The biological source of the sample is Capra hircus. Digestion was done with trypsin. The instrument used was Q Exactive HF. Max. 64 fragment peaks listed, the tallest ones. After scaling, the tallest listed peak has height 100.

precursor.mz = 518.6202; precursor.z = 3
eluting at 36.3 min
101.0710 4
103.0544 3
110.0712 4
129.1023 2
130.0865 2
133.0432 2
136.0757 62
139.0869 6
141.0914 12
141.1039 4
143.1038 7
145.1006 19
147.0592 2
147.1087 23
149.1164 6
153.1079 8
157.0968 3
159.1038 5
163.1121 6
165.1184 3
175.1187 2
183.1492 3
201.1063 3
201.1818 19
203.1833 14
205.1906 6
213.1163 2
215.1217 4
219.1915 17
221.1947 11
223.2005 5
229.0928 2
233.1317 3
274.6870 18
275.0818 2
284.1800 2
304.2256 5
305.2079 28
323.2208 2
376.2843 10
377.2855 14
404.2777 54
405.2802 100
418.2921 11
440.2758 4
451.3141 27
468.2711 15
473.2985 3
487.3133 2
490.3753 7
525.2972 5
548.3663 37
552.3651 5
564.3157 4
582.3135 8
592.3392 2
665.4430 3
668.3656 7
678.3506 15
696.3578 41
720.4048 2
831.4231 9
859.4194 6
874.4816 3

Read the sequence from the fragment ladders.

The 3+ precursor ion, m/z 518.6202, has neutral mass 1552.839 Da.

For the b series, read from the N-terminus and start from a proton (1.007):
b1 468.2711: +467.2638 = Y with the terminal +304.21
b2 525.2972: +57.0261 = G
b3 582.3135: +57.0163 = G
b4 696.3578: +114.0443 = N
b5 859.4194: +163.0616 = Y
Remainder from the last b ion to MH+ minus water: 676.42 = an unread stretch

Result: (itraq8)-YGGNY<gap 676.42>, incomplete where a mass is shown.

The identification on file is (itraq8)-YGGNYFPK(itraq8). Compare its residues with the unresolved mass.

FPK(itraq8) weighs 676.422, for the gap of 676.42.
Whole peptide: calculated 1552.850 Da, measured 1552.839.

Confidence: 99%
Labelled peaks: 136.0757 immonium Y, 229.0928 internal GGN, 274.6870 y(2) 2+, 305.2079 cleaved tag, 440.2758 a(1), 451.3141 y(1), 468.2711 b(1), 525.2972 b(2), 548.3663 y(2), 582.3135 b(3), 668.3656 a(4), 678.3506 b(4)-H2O, 696.3578 b(4), 831.4231 a(5), 859.4194 b(5)